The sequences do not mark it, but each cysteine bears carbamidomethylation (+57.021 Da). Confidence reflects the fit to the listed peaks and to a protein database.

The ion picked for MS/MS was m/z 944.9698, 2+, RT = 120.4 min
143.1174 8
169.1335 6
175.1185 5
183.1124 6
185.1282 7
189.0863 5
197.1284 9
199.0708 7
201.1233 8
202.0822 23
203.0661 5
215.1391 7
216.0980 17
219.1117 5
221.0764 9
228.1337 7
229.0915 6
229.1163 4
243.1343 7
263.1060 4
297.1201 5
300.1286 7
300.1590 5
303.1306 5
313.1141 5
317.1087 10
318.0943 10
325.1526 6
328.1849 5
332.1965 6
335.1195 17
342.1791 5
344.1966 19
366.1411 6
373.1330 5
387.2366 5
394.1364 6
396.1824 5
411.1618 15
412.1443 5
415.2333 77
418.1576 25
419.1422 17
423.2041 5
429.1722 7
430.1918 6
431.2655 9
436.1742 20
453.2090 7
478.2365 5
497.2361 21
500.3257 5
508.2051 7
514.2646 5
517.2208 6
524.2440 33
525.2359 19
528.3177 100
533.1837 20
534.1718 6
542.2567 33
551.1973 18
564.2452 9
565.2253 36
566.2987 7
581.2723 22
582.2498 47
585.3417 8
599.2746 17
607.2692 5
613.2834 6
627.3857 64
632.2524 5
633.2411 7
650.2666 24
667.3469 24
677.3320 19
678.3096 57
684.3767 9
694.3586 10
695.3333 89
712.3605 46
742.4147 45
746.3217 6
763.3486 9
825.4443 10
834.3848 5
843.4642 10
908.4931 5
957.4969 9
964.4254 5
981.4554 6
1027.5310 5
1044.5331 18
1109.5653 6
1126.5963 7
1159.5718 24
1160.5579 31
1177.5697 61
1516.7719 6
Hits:
1. EANNLGIPVFAIVDTNSD, probability 0.99
Modified residues: none | Calculated mass: 1887.9214 Da | Error: +1.9 ppm | Cleavages seen: 12 of 17 | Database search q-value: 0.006 | Species: Escherichia coli | Specificity: one end was not made by the enzyme | Order taken from the database: E1-N4, P8-V9, S17-D18
Peak annotations: 528.3177 -> int. PVFAI, 695.3333 -> b7-NH3+, 415.2333 -> int. PVFA, 627.3857 -> int. PVFAIV, 1177.5697 -> y11+, 582.2498 -> b6-NH3+, 712.3605 -> b7+, 542.2567 -> b5+, 524.2440 -> b5-H2O+, 1160.5579 -> y11-NH3+, 418.1576 -> y4-H2O+, 1159.5718 -> y11-H2O+, 650.2666 -> y6+, 202.0822 -> int. NS, 581.2723 -> b6-H2O+, 533.1837 -> y5-H2O+, 436.1742 -> y4+, 525.2359 -> b5-NH3+, 344.1966 -> int. PVF, 551.1973 -> y5+, 216.0980 -> int. TN, 599.2746 -> b6+, 335.1195 -> y3+, 419.1422 -> y4-NH3+, 411.1618 -> b4-H2O+, 694.3586 -> b7-H2O+, 318.0943 -> y3-NH3+, 317.1087 -> y3-H2O+, 431.2655 -> int. VFAI, 221.0764 -> y2+, 763.3486 -> y7+, 197.1284 -> int. PV, 228.1337 -> int. NL, 429.1722 -> b4+, 185.1282 -> int. AI, 300.1286 -> int. ANN, 1126.5963 -> b11+, 633.2411 -> y6-NH3+, 332.1965 -> int. FAI, 1109.5653 -> b11-NH3+, 534.1718 -> y5-NH3+, 981.4554 -> y9+, 229.0915 -> int. NN, 430.1918 -> int. VDTN, 169.1335 -> int. PV-CO, 746.3217 -> y7-NH3+, 342.1791 -> int. NNL, 297.1201 -> b3-H2O+, 632.2524 -> y6-H2O+, 908.4931 -> b9+, 328.1849 -> int. IVD, 514.2646 -> a5+, 203.0661 -> y2-H2O+, 412.1443 -> b4-NH3+, 834.3848 -> y8+, 219.1117 -> int. FA, 964.4254 -> y9-NH3+, 303.1306 -> int. TNS

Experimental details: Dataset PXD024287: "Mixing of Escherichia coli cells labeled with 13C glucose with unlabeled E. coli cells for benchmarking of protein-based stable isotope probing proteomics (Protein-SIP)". The origin of the sample is Escherichia coli. Recorded for this sample: strain: K-12; material: cell pellet; medium: M9 minimal medium with glucose. The proteins were cleaved with trypsin. The measurements used Q Exactive Plus as the mass spectrometer and HCD for fragmentation.